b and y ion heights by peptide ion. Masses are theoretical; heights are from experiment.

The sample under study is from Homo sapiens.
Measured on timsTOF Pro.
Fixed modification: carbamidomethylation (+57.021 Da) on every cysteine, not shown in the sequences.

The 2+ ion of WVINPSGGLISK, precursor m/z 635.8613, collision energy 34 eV
286.155 (55%) <b(2)>, 347.229 (11%) <y(3)>, 399.239 (3%) <b(3)>, 460.313 (16%) <y(4)>
513.282 (28%) <b(4)>, 517.334 (35%) <y(5)>, 574.356 (15%) <y(6)>, 661.388 (32%) <y(7)>
758.441 (81%) <y(8)>, 872.484 (100%) <y(9)>, 985.568 (57%) <y(10)>, 1084.636 (38%) <y(11)>

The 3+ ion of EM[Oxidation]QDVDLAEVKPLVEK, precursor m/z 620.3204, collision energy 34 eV
357.231 (72%) <y(6)^2>, 375.224 (62%) <y(3)>, 520.171 (77%) <b(4)>, 585.361 (37%) <y(5)>
619.239 (12%) <b(5)>, 620.861 (50%) <y(11)^2>, 713.456 (100%) <y(6)>, 791.938 (68%) <y(14)^2>
812.524 (45%) <y(7)>, 847.350 (59%) <b(7)>, 941.567 (71%) <y(8)>, 1012.604 (37%) <y(9)>
1125.688 (40%) <y(10)>

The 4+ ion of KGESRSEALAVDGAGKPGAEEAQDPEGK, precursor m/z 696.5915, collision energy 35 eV
315.166 (34%) <b(3)>, 430.230 (70%) <y(4)>, 545.257 (12%) <y(5)>, 673.315 (35%) <y(6)>
744.352 (55%) <y(7)>, 770.866 (63%) <y(16)^2>, 828.379 (100%) <y(17)^2>, 873.395 (52%) <y(8)>
913.432 (11%) <y(19)^2>, 955.982 (78%) <b(20)^2>, 1002.437 (40%) <y(9)>, 1227.549 (38%) <y(12)>
1412.665 (37%) <y(14)>

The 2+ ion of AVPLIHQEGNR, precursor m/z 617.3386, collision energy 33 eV
346.183 (59%) <y(3)>, 381.250 (65%) <b(4)>, 475.226 (73%) <y(4)>, 603.284 (100%) <y(5)>
631.393 (63%) <b(6)>, 740.343 (52%) <y(6)>, 853.427 (60%) <y(7)>, 966.512 (34%) <y(8)>
1063.564 (41%) <y(9)>

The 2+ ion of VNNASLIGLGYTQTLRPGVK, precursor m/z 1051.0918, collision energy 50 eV
328.162 (68%) <b(3)>, 399.199 (76%) <b(4)>, 400.255 (45%) <y(4)>, 486.231 (26%) <b(5)>
556.357 (63%) <y(5)>, 599.315 (91%) <b(6)>, 669.441 (100%) <y(6)>, 712.399 (43%) <b(7)>
769.420 (40%) <b(8)>, 770.488 (62%) <y(7)>, 882.504 (44%) <b(9)>, 898.547 (65%) <y(8)>
939.526 (37%) <b(10)>, 999.595 (72%) <y(9)>, 1102.589 (98%) <b(11)>, 1162.658 (9%) <y(10)>
1203.637 (16%) <b(12)>, 1219.679 (73%) <y(11)>, 1332.763 (32%) <y(12)>, 1389.785 (36%) <y(13)>
1502.869 (54%) <y(14)>, 1615.953 (57%) <y(15)>, 1702.985 (37%) <y(16)>

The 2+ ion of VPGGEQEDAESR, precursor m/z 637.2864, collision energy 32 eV
262.151 (92%) <y(2)>, 462.231 (78%) <y(4)>, 577.258 (100%) <y(5)>, 706.300 (79%) <y(6)>
834.359 (66%) <y(7)>, 963.401 (66%) <y(8)>, 1012.422 (88%) <b(10)>, 1020.423 (74%) <y(9)>
1077.444 (63%) <y(10)>, 1174.497 (38%) <y(11)>

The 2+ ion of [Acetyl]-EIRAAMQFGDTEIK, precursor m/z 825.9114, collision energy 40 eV
260.197 (35%) <y(2)>, 490.287 (63%) <y(4)>, 583.320 (100%) <b(5)>, 662.336 (78%) <y(6)>
809.404 (76%) <y(7)>, 937.463 (47%) <y(8)>, 1068.503 (81%) <y(9)>

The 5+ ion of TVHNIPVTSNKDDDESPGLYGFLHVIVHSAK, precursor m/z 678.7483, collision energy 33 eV
338.182 (68%) <b(3)>, 442.241 (40%) <y(4)>, 452.225 (81%) <b(4)>, 502.306 (70%) <y(9)^2>
541.309 (43%) <y(5)>, 565.309 (32%) <b(5)>, 596.328 (22%) <b(11)^2>, 604.351 (100%) <y(11)^2>
654.393 (74%) <y(6)>, 662.362 (34%) <b(6)>, 685.883 (52%) <y(12)^2>, 711.355 (81%) <b(13)^2>
742.425 (43%) <y(13)^2>, 753.462 (45%) <y(7)>, 761.430 (60%) <b(7)>, 768.868 (63%) <b(14)^2>
770.935 (51%) <y(14)^2>, 819.462 (43%) <y(15)^2>, 833.389 (79%) <b(15)^2>, 862.478 (46%) <b(8)>
862.978 (37%) <y(16)^2>, 925.432 (28%) <b(17)^2>, 949.510 (64%) <b(9)>, 1003.605 (48%) <y(9)>
1150.673 (39%) <y(10)>, 1207.695 (10%) <y(11)>

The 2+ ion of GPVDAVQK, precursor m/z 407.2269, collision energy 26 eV
254.150 (76%) <b(3)>, 275.171 (64%) <y(2)>, 369.177 (46%) <b(4)>, 374.240 (44%) <y(3)>
440.214 (38%) <b(5)>, 445.277 (54%) <y(4)>, 560.304 (100%) <y(5)>, 659.372 (82%) <y(6)>

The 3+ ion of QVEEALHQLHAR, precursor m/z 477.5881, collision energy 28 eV
381.212 (52%) <y(6)^2>, 383.215 (17%) <y(3)>, 473.272 (62%) <y(8)^2>, 496.299 (100%) <y(4)>
537.794 (65%) <y(9)^2>, 593.304 (59%) <b(10)^2>, 602.315 (43%) <y(10)^2>, 624.358 (97%) <y(5)>
761.417 (57%) <y(6)>, 807.400 (74%) <b(7)>, 874.501 (53%) <y(7)>

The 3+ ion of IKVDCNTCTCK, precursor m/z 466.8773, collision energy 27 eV
307.143 (51%) <y(2)>, 408.191 (46%) <y(3)>, 416.205 (79%) <b(7)^2>, 568.222 (100%) <y(4)>
616.312 (46%) <b(5)>, 669.269 (67%) <y(5)>, 730.355 (30%) <b(6)>, 783.312 (48%) <y(6)>
1058.370 (46%) <y(8)>